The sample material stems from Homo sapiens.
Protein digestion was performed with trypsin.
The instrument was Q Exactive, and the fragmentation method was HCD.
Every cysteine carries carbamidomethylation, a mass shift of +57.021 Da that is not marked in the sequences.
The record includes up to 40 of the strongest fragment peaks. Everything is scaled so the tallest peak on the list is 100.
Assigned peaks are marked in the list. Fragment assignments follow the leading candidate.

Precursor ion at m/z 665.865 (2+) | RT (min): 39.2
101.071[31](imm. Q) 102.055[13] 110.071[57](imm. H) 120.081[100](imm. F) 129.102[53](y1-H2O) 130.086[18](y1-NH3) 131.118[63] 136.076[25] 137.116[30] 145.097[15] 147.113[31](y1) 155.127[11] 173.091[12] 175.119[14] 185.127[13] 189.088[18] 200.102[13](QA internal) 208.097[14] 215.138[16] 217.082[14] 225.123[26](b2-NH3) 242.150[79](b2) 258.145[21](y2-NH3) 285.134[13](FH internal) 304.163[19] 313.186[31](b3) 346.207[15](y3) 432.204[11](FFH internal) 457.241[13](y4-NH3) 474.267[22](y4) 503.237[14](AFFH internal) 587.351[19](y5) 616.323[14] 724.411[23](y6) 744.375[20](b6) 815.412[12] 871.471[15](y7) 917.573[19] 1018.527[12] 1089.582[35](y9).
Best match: LQAFFHIQAQK
Assignment confidence: 99%
Other contenders: none
Modified residues: none
Calculated mass: 1329.7194 Da
Explained intensity: 66%
Bonds covered: 8 of 10
Protein match: Bromodomain adjacent to zinc finger domain protein 1A (BAZ1A, Q9NRL2)
Position in protein: 1522-1532
Organism: Homo sapiens
Observed mass: 1329.715 Da
Residues the ladder does not order: L1-Q2, A9-Q10